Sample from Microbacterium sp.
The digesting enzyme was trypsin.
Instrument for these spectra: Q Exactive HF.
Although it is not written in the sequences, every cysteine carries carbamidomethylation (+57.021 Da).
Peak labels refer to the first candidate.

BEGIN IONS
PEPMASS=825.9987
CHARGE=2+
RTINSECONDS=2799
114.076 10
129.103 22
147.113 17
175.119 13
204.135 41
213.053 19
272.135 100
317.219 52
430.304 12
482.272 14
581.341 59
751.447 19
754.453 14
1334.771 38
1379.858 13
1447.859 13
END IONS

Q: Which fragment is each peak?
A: y(1) +K = 147.113, y(2) +G = 204.135, y(3) +I = 317.219, y(4) +I = 430.304, y(13) = 1379.858, b(2) +RD = 272.135, b(4) +PL = 482.272, b(5) +V = 581.341, b(7) +GL = 751.447, b(12) = 1334.771, b(13) +I = 1447.859, y(1)-H2O = 129.103, y(7)-H2O = 754.453

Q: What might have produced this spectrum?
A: RDPLVGLKENVIIGK, confident

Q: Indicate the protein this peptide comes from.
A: DNA-directed RNA polymerase subunit beta' (rpoC, A0AAJ5VCT3, Microbacterium maritypicum), residues 1215 to 1229.

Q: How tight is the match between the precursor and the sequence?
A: The calculated m/z equals 825.9987; accordingly, the error equals 0.0 ppm.

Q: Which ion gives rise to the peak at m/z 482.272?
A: The peak at m/z 482.272 is assigned to b(4), which represents the first 4 residues (RDPL), charge 1+.

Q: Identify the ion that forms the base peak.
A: m/z 272.135 corresponds to b(2), i.e. the first 2 residues (RD), charge 1+.